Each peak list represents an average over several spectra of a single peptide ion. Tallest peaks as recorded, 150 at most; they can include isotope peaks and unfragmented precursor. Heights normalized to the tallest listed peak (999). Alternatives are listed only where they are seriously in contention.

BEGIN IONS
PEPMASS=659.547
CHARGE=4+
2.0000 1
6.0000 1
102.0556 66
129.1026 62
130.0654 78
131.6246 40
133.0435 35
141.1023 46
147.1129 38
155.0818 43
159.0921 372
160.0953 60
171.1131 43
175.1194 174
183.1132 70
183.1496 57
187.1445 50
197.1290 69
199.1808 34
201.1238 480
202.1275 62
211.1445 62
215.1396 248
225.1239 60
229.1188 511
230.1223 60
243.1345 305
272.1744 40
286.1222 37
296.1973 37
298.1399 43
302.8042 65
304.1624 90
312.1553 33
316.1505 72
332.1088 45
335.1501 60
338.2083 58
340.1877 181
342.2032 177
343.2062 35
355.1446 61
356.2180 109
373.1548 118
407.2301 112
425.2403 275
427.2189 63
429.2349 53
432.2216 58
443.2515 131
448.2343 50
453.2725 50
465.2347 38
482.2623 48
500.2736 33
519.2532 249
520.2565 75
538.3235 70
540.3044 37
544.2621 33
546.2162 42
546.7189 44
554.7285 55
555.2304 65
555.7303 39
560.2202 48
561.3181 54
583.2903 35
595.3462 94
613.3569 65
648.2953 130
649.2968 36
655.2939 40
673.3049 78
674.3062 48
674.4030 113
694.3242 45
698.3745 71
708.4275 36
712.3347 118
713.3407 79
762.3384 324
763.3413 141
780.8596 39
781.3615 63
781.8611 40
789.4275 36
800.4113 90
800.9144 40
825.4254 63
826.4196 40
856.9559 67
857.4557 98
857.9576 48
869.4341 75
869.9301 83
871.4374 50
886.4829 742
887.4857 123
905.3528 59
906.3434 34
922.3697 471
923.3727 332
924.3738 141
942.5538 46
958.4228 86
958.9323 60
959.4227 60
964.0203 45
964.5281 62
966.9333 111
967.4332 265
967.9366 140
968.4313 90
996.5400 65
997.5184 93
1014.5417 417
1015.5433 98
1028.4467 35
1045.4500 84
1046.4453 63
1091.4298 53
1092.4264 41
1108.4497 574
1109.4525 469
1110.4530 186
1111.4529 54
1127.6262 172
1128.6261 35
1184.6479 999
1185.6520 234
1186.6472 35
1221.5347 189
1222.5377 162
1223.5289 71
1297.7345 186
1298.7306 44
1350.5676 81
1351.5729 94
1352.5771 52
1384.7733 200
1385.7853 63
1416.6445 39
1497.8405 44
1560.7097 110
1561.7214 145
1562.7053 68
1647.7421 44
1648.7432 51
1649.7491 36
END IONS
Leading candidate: EILSDEPGM(+15.99)SPLEIWC(+57.02)NESQER (secure)
Modified residues: oxidation on M9 and carbamidomethylation on C16; Monoisotopic mass: 2634.1578 Da; Bond coverage: 15 of 21; Protein: Phosphoribosylformylglycinamidine synthase (purL, P15254); Organism: Escherichia coli
What each peak is:
m/z 175.1194: y1+
m/z 304.1624: y2+
m/z 432.2216: y3+
m/z 519.2532: y4+
m/z 648.2953: y5+
m/z 762.3384: y6+
m/z 922.3697: y7+
m/z 1108.4497: y8+
m/z 554.7285: y8++
m/z 1221.5347: y9+
m/z 1350.5676: y10+
m/z 1560.7097: y12+
m/z 780.8596: y12++
m/z 1647.7421: y13+
m/z 243.1345: b2+
m/z 356.2180: b3+
m/z 443.2515: b4+
m/z 1091.4298: y8-NH3+
m/z 546.2162: y8-NH3++
m/z 225.1239: b2-H2O+
m/z 338.2083: b3-H2O+
m/z 425.2403: b4-H2O+
m/z 102.0556: a1+
m/z 215.1396: a2+
m/z 655.2939: precursor-NH3++++
m/z 298.1399: LSD-H2O internal
m/z 316.1505: LSD internal
m/z 332.1088: SDE internal
m/z 340.1877: PLE internal
m/z 427.2189: SPLE internal
m/z 429.2349: ILSD internal
m/z 453.2725: PLEI internal
m/z 133.0435: imm. C(cam)
m/z 159.0921: imm. W
m/z 160.0953: imm. W M+1
m/z 520.2565: y4+ M+1
m/z 546.7189: y8-NH3++ M+1
m/z 555.2304: y8++ M+1
m/z 555.7303: y8++ M+2
m/z 649.2968: y5+ M+1
m/z 763.3413: y6+ M+1
m/z 781.3615: y12++ M+1
m/z 781.8611: y12++ M+2
m/z 923.3727: y7+ M+1
m/z 924.3738: y7+ M+2
m/z 1092.4264: y8-NH3+ M+1
m/z 1109.4525: y8+ M+1
m/z 1110.4530: y8+ M+2
m/z 1111.4529: y8+ M+3
m/z 1222.5377: y9+ M+1
m/z 1223.5289: y9+ M+2
m/z 1351.5729: y10+ M+1
m/z 1352.5771: y10+ M+2
m/z 1561.7214: y12+ M+1
m/z 1562.7053: y12+ M+2
m/z 1648.7432: y13+ M+1
m/z 1649.7491: y13+ M+2

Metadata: The biological source of the sample is Escherichia coli. The fragments were produced by HCD.